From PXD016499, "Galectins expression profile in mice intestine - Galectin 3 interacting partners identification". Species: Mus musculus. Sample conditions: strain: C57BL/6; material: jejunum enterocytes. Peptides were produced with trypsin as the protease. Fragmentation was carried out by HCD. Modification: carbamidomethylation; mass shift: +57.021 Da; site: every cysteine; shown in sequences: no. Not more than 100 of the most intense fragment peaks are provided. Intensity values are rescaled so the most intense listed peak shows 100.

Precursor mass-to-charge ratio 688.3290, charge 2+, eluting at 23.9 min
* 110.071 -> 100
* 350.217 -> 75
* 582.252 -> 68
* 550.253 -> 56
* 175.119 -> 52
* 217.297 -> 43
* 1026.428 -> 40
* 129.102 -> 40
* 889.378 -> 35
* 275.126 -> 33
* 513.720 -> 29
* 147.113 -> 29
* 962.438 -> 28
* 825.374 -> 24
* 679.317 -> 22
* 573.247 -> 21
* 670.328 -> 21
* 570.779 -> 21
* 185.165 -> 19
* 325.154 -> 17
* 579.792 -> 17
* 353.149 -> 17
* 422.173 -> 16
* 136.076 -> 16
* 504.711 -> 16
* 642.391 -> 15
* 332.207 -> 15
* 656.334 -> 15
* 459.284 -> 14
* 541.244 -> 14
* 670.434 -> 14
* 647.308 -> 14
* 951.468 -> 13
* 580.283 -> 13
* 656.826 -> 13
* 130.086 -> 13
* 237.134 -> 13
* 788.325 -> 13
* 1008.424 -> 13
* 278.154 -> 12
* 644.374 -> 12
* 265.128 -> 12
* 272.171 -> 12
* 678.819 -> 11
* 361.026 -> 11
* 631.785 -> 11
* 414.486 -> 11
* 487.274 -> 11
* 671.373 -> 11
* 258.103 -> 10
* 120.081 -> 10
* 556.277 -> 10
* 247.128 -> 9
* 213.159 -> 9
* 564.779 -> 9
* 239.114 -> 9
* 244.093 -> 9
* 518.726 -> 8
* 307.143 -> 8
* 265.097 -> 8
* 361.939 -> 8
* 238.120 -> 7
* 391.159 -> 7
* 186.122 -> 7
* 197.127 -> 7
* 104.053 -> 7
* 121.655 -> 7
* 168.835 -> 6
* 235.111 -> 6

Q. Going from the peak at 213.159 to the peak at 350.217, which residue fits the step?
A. Observed 137.058, residue mass 137.059, matched to histidine (H).

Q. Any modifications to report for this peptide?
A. Yes, this peptide has oxidation on M9.

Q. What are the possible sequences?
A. IVHHTSFEM[+15.9949]MK
Posterior probability: 0.90
Other possibilities: IVHHTSFEMM[+15.9949]K (prob. 0.05)

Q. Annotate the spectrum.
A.
147.113: y1
278.154: y2
788.325: y6
889.378: y7
1026.428: y8
513.720: y8^2+
582.252: y9^2+
631.785: y10^2+
213.159: b2
350.217: b3
487.274: b4
951.468: b8
129.102: y1-H2O
130.086: y1-NH3
825.374: y7-CH4SO
962.438: y8-CH4SO
1008.424: y8-H2O
504.711: y8-H2O^2+
550.253: y9-CH4SO^2+
573.247: y9-H2O^2+
332.207: b3-H2O
185.165: a2
459.284: a4
679.317: precursor-H2O^2+
237.134: int. VH
239.114: int. HT
247.128: int. HH-CO
275.126: int. HH
104.053: immonium M
110.071: immonium H
120.081: immonium F